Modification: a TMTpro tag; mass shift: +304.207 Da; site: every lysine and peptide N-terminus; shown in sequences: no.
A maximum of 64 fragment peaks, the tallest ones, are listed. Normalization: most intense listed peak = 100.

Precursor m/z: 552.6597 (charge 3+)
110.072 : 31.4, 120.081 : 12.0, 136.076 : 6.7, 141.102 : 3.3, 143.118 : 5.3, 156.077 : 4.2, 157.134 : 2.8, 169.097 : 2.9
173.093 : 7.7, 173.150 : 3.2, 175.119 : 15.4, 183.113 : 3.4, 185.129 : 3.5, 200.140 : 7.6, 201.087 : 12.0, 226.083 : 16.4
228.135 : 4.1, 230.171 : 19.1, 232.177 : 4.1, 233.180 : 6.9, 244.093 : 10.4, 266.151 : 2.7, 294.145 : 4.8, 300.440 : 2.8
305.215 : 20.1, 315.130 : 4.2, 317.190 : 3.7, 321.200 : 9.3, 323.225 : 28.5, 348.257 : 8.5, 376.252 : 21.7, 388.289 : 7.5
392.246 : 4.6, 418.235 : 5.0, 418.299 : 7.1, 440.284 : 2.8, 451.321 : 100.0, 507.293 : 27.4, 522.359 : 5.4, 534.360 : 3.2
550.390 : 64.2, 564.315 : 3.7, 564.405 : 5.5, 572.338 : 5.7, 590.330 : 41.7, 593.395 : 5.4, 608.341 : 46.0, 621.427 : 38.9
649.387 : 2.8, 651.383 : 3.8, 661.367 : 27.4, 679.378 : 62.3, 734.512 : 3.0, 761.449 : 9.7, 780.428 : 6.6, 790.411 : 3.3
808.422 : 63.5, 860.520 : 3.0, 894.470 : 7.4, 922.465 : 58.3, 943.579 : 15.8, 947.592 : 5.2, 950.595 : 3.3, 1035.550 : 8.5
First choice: AMTAENLAVK
Probability correct: 99%
Chemical formula: C60[13C]14H128N14[15N]4O21S
Monoisotopic mass: 1654.9573 Da
Mass error: -0.0 ppm
Intensity explained: 72%
Bond coverage: 9 of 9
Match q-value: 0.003
Source protein: 3-ketoacyl-CoA thiolase, mitochondrial (ACAA2, P42765)
Position in protein: 162-171
Observed mass: 1654.957 Da
Termini: one end was not made by the enzyme
Identified fragments:
internal-LA-CO 157.134
internal-TA 173.093
internal-LA 185.129
internal-NL-CO 200.140
internal-AE 201.087
internal-EN-H2O 226.083
internal-NL 228.135
internal-EN 244.093
intact tag 305.215
internal-AEN 315.130
a1 348.257
b1 376.252
y1 451.321
b2 507.293
y2 550.390
b3-H2O 590.330
b3 608.341
y3 621.427
a4 651.383
b4-H2O 661.367
b4 679.378
y4 734.512
a5 780.428
b5-H2O 790.411
b5 808.422
a6 894.470
b6 922.465
b7 1035.550

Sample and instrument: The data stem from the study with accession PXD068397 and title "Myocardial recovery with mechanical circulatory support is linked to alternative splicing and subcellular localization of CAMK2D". In terms of species, the sample is from Homo sapiens. Protease used: trypsin. Run on Q Exactive HF-X. Processing: isotope clusters collapsed and converted to charge 1; other peaks left as measured.